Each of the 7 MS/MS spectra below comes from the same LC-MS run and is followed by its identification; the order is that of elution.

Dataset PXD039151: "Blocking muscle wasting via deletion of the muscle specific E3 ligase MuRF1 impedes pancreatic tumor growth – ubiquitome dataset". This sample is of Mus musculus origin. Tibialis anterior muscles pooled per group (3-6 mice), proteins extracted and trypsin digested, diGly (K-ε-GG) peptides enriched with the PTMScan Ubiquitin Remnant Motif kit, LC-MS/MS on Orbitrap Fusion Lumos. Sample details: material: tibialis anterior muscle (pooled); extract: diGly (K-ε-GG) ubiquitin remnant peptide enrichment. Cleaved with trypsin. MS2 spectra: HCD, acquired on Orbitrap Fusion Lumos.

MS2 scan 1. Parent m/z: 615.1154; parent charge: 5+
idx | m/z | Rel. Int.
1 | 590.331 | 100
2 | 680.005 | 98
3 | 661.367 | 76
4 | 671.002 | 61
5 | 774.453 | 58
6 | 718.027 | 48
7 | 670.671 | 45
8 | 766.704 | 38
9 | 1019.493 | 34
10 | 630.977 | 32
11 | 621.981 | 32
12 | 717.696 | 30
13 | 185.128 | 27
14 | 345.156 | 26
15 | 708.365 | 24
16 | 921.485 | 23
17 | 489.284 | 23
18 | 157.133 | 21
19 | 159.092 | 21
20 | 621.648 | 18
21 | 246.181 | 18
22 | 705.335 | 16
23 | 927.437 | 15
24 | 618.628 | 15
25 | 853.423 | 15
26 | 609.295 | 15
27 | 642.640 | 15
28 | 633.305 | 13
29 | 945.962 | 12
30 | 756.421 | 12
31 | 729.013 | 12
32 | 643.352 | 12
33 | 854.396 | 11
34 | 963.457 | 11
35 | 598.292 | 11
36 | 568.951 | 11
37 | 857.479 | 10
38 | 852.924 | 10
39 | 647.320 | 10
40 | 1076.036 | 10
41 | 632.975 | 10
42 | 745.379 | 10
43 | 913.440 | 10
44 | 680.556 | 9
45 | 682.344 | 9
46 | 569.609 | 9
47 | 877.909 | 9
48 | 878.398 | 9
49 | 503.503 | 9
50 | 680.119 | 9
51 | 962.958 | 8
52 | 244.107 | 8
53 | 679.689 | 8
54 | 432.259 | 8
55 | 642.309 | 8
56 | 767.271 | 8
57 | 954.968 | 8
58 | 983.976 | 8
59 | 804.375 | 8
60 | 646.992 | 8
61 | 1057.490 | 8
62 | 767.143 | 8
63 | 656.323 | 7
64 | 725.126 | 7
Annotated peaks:
ion	m/z
a2	157.133
imm(W)	159.092
b2	185.128
int. GW	244.107
y2	246.181
int. TGW	345.156
y3	432.259
y4	489.284
b15 3+	568.951
y5	590.331
b16 3+	630.977
y6-H2O	643.352
y6	661.367
b17 3+	680.005
b18 3+	717.696
b18 3+ isotope	718.027
b19 3+	766.704
y7	774.453
b15 2+	852.924
b15 2+ isotope	853.423
y8	921.485
b16 2+	945.962
b17 2+	1019.493
b18 2+	1076.036
Peptide call: IAVGIHHAHHHYHHGWFIM(+15.99)IATGWVK, probability 90%
Mods: oxidation on M19 | Measured neutral mass: 3070.541 Da

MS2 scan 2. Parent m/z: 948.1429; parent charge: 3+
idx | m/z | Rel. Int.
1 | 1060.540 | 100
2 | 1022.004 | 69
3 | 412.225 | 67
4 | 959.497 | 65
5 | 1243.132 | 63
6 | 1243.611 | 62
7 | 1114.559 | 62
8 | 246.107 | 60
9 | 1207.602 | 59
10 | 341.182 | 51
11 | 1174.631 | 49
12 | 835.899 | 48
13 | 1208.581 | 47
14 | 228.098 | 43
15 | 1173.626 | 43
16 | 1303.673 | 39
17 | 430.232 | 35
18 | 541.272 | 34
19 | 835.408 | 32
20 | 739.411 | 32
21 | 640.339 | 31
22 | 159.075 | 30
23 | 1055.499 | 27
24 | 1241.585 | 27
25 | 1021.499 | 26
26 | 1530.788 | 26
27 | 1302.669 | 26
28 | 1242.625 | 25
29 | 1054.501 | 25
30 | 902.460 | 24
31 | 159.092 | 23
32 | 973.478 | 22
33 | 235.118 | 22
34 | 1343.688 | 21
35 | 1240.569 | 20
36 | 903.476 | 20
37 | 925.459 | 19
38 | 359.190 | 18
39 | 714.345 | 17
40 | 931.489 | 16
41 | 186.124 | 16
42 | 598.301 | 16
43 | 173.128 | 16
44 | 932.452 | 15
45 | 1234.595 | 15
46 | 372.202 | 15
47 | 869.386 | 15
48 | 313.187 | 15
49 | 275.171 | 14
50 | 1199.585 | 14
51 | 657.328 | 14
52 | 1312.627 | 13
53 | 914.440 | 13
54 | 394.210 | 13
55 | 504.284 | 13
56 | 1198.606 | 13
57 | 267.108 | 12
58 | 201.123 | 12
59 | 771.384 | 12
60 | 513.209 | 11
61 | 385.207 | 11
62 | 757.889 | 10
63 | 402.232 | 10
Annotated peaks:
ion	m/z
b2	159.075
imm(W)	159.092
int. SL-CO	173.128
int. GK	186.124
int. SL	201.123
b3-H2O	228.098
int. PH	235.118
b3	246.107
int. EH	267.108
y2	275.171
b4-H2O	341.182
b4	359.190
int. WGK	372.202
a5	402.232
y3	412.225
b5	430.232
int. PHYD	513.209
y4	541.272
b6-H2O	598.301
y5	640.339
b12 2+	657.328
b14 2+	714.345
y6	739.411
b16 2+	835.408
y7	902.460
y8	959.497
y18 2+	1021.499
y9	1060.540
y10	1173.626
y10 isotope	1174.631
b11	1198.606
b23-NH3 2+	1207.602
y22 2+	1242.625
y22 2+ isotope	1243.132
y11	1302.669
y11 isotope	1303.673
Peptide call: SASLAWGKPHYDGGLEITGYVVEHQK, probability 99%
Mods: none | Measured neutral mass: 2841.407 Da

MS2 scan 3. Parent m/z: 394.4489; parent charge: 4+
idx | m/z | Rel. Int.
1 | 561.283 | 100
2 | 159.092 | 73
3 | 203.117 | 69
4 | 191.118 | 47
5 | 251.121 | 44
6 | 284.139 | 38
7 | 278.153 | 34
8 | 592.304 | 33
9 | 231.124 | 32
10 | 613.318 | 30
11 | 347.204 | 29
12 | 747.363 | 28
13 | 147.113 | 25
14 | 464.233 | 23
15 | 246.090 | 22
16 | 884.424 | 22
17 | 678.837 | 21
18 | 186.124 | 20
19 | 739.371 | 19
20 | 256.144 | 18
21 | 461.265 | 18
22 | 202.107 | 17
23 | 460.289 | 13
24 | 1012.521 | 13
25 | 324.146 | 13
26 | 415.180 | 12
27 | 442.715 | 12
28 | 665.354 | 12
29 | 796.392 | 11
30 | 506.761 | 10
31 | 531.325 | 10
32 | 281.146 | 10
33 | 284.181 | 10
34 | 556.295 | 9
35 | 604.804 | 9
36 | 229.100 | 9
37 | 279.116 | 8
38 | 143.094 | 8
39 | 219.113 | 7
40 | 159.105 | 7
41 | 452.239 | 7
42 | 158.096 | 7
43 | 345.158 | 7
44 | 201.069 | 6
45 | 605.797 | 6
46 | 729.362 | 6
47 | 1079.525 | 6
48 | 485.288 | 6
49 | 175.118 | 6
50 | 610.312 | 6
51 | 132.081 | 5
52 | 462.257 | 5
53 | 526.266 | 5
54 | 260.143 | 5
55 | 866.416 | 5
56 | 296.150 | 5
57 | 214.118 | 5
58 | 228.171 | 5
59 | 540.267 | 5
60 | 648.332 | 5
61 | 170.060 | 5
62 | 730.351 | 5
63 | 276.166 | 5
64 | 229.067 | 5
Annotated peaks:
ion	m/z
y1	147.113
imm(W)	159.092
int. NV-CO	186.124
a2	191.118
int. NV	214.118
b2	219.113
int. VK	228.171
int. MN	246.090
int. FM-CO	251.121
int. WP-CO	256.144
y2-H2O	260.143
y2	278.153
int. FM	279.116
y4 2+	281.146
int. WP	284.139
int. HW-CO	296.150
int. HW	324.146
int. MNV	345.158
int. PWM	415.180
y6 2+	442.715
int. KHW	452.239
y3	464.233
y7 2+	506.761
y8 2+	556.295
y4	561.283
y9-NH3 2+	604.804
y9 2+	613.318
y10 2+	678.837
y5	747.363
y6	884.424
y7	1012.521
Peptide call: AFMNVKHWPWMK, probability 99%
Mods: none | Measured neutral mass: 1573.766 Da

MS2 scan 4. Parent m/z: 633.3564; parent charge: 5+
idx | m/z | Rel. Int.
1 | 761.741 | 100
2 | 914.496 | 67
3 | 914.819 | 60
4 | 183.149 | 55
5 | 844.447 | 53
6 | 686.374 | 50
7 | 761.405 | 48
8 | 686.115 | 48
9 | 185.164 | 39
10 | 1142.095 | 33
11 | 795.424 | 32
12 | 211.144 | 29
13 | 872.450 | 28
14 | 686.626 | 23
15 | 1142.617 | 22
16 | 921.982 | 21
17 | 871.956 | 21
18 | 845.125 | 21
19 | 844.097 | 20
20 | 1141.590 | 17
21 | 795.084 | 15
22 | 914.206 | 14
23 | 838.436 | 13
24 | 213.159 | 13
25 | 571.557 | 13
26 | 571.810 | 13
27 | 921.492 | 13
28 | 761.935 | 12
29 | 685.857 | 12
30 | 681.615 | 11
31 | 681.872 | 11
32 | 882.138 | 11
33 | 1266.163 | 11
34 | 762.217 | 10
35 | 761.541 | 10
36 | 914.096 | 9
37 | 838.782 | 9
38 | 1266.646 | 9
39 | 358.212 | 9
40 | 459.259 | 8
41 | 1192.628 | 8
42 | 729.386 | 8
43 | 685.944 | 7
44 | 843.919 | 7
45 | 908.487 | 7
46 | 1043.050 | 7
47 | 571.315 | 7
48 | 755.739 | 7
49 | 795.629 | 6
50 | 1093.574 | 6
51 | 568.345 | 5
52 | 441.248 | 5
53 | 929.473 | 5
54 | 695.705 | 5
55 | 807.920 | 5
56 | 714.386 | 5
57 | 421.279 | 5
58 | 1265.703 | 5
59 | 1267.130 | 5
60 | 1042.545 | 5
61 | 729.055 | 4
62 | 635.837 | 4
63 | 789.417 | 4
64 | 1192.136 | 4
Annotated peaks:
ion	m/z
a2	185.164
b2	213.159
y9 2+	571.315
y10 2+	635.837
y18 3+	729.055
y18 3+ isotope	729.386
y19 3+	761.405
y19 3+ isotope	761.741
y20 3+	795.084
y20 3+ isotope	795.424
y13 2+	807.920
y21 3+	844.097
y15 2+	871.956
y16 2+	921.492
y17 2+	1042.545
y17 2+ isotope	1043.050
y19 2+	1141.590
y19 2+ isotope	1142.095
y20 2+	1192.136
y20 2+ isotope	1192.628
Peptide call: VLPLPIFTPTK(+114.04)VGASKEEREETPIQLR, probability 90%
Mods: a diglycine remnant of ubiquitin on K11 | Measured neutral mass: 3161.746 Da

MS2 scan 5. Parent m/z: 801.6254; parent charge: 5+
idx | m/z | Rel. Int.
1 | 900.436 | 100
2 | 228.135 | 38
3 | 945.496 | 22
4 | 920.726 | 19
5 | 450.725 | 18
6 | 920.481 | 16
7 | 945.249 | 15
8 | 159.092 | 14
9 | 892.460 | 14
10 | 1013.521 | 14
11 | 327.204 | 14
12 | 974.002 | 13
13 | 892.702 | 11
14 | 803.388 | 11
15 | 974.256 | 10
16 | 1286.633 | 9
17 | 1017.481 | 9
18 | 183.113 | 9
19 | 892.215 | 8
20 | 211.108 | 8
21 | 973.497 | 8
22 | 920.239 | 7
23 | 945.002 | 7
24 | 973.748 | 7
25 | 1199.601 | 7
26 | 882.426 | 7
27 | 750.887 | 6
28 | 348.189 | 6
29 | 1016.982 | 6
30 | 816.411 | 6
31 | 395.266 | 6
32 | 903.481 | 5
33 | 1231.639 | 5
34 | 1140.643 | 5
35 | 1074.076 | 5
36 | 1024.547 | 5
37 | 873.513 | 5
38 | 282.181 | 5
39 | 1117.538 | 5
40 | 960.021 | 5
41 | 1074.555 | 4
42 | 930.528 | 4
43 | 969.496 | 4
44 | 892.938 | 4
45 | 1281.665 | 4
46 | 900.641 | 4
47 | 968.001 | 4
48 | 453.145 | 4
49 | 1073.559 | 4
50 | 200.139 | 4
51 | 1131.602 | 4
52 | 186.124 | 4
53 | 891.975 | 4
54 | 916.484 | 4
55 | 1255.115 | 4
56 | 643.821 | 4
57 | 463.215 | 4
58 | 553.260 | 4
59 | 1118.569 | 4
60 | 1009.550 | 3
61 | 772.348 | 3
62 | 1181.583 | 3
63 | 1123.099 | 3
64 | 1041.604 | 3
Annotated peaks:
ion	m/z
imm(W)	159.092
a2	200.139
b2-NH3	211.108
b2	228.135
b3	327.204
y4	348.189
y9 2+	450.725
y5	463.215
int. PPKDD	553.260
y12 2+	643.821
y14 2+	750.887
y8	803.388
y15 2+	816.411
y9-H2O	882.426
y9	900.436
y10	1013.521
y19 2+	1016.982
y19 2+ isotope	1017.481
b22 2+	1123.099
b12-NH3	1140.643
y22 2+	1181.583
y11	1199.601
y23 2+	1255.115
y12	1286.633
Peptide call: LNVLGRPGPPVGPIKFESISADQMTLSWLPPKDDGGSK, probability 90%
Mods: none | Measured neutral mass: 4003.091 Da

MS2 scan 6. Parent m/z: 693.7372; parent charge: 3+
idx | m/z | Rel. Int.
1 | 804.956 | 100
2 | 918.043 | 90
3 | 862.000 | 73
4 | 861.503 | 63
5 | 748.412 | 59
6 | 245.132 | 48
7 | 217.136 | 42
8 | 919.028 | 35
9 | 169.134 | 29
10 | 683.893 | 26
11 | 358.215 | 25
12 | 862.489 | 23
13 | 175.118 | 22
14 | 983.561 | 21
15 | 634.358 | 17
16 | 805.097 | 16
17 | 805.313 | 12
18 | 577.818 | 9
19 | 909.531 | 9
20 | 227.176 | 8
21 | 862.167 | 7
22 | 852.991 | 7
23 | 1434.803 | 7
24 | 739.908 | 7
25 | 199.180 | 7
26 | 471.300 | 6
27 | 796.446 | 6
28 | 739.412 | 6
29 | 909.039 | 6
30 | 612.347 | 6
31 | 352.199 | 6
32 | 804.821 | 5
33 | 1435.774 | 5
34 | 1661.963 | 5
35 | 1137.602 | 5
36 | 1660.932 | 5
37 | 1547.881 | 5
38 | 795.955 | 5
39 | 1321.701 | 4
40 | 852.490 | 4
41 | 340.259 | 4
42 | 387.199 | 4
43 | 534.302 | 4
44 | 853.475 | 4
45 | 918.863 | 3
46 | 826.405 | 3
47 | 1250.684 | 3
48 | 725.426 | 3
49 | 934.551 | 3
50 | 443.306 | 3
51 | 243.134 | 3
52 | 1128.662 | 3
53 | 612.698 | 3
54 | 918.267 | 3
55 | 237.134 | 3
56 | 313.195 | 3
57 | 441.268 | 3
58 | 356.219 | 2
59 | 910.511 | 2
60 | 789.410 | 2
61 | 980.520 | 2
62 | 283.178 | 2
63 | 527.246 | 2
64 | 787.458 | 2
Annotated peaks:
ion	m/z
y1	175.118
int. LL-CO	199.180
a2	217.136
int. LL	227.176
int. LE	243.134
b2	245.132
int. LLL	340.259
int. LLE	356.219
b3	358.215
y3	387.199
y7 2+	441.268
a4	443.306
b4	471.300
y9 2+	534.302
y10 2+	577.818
y5	612.347
y11 2+	634.358
y12 2+	683.893
y6	725.426
y13-H2O 2+	739.412
y13-NH3 2+	739.908
y13 2+	748.412
y14-H2O 2+	795.955
y14-NH3 2+	796.446
y14 2+	804.956
y15-H2O 2+	852.490
y15-NH3 2+	852.991
y15 2+	861.503
y15 2+ isotope	862.000
y16-H2O 2+	909.039
y16-NH3 2+	909.531
y16 2+	918.043
y17 2+	983.561
y10-NH3	1137.602
y11-NH3	1250.684
b14-NH3	1547.881
Peptide call: LMLLLEVISGERLPKPDR, probability 99%
Mods: none | Measured neutral mass: 2078.190 Da

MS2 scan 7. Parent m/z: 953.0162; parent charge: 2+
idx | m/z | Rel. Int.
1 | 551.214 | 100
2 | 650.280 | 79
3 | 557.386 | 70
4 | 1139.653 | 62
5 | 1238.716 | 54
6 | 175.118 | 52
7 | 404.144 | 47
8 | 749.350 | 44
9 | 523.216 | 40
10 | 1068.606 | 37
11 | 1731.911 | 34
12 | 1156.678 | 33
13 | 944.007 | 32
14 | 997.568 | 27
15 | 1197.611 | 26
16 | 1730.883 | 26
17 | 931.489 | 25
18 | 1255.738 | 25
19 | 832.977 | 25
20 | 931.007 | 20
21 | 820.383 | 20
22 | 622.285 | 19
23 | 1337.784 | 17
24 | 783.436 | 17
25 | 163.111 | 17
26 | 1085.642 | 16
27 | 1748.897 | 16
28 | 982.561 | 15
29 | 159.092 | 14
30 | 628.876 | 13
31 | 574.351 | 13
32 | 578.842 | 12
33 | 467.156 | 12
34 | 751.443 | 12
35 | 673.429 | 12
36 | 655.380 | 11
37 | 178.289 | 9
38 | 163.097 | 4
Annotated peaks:
ion	m/z
y1	175.118
b3	404.144
a4	523.216
b4	551.214
y4	557.386
y10 2+	578.842
a5	622.285
b5	650.280
y5-NH3	655.380
b6	749.350
y13 2+	751.443
y6-NH3	783.436
b7	820.383
y14 2+	832.977
p-H2O 2+	944.007
y8-NH3	997.568
y9-NH3	1068.606
y9	1085.642
y10-NH3	1139.653
y10	1156.678
y11-NH3	1238.716
y11	1255.738
y12-NH3	1337.784
b15	1730.883
Peptide call: (-17.03)-QEYFVVAATLQDIIRR, probability 99%
Mods: cyclisation to pyroglutamate on the N-terminus | Measured neutral mass: 1904.018 Da